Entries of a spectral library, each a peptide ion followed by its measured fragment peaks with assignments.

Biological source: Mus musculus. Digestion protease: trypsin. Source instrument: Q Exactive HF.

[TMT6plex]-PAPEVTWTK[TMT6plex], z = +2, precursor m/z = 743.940
ion at 100.104, 1.1
ion at 100.113, 1.6
ion at 110.072, 3.4
ion at 120.081, 5.8
ion at 136.076, 6.0
ion at 155.081, 2.0
ion at 156.123, 1.9
ion at 158.136, 1.9
ion at 159.092, 3.1 Imm-W
ion at 173.150, 7.6
ion at 175.119, 3.4
ion at 175.156, 3.1
ion at 176.160, 5.6
ion at 186.088, 3.0
ion at 186.153, 7.5
ion at 188.160, 9.9
ion at 199.108, 3.7 internal PE-CO
ion at 209.165, 2.0
ion at 210.149, 1.9
ion at 214.211, 1.1
ion at 227.103, 13.3 internal PE
ion at 229.167, 4.1
ion at 230.171, 100.0 intact tag
ion at 298.176, 1.0
ion at 301.208, 2.2
ion at 315.259, 1.8
ion at 326.172, 6.4 internal PEV
ion at 326.239, 2.3
ion at 327.224, 4.0 b1
ion at 343.253, 1.7
ion at 369.263, 1.0
ion at 370.266, 31.3 a2
ion at 376.276, 23.5 y1
ion at 397.257, 1.1
ion at 398.261, 34.0 b2
ion at 409.209, 3.6
ion at 427.218, 3.2 internal PEVT
ion at 433.298, 5.5
ion at 435.335, 3.1
ion at 453.344, 6.1
ion at 471.313, 1.7
ion at 472.294, 1.5
ion at 477.324, 18.1 y2
ion at 489.362, 3.7
ion at 532.365, 1.8
ion at 543.335, 1.7
ion at 593.019, 1.7
ion at 596.363, 5.4 a4
ion at 602.302, 1.4
ion at 624.356, 17.8 b4
ion at 663.404, 13.2 y3
ion at 695.431, 6.6 a5
ion at 703.346, 2.4
ion at 722.427, 1.0
ion at 723.425, 8.5 b5
ion at 764.452, 14.9 y4
ion at 796.479, 1.8 a6
ion at 806.465, 3.4 b6-H2O
ion at 824.475, 7.4 b6
ion at 863.519, 7.0 y5
ion at 932.484, 1.8
ion at 982.552, 2.7 a7
ion at 992.559, 3.6 y6
ion at 1010.549, 1.7 b7
ion at 1045.590, 1.0
ion at 1071.605, 2.0 y7-H2O
ion at 1089.616, 16.0 y7
ion at 1111.596, 1.8 b8
ion at 1160.655, 3.4 y8
ion at 1257.714, 3.0
ion at 1258.698, 2.3
ion at 1311.719, 1.7
ion at 1328.740, 2.4
ion at 1329.744, 6.3
ion at 1331.749, 5.5
ion at 1332.754, 7.0
Assignment confidence: 0.99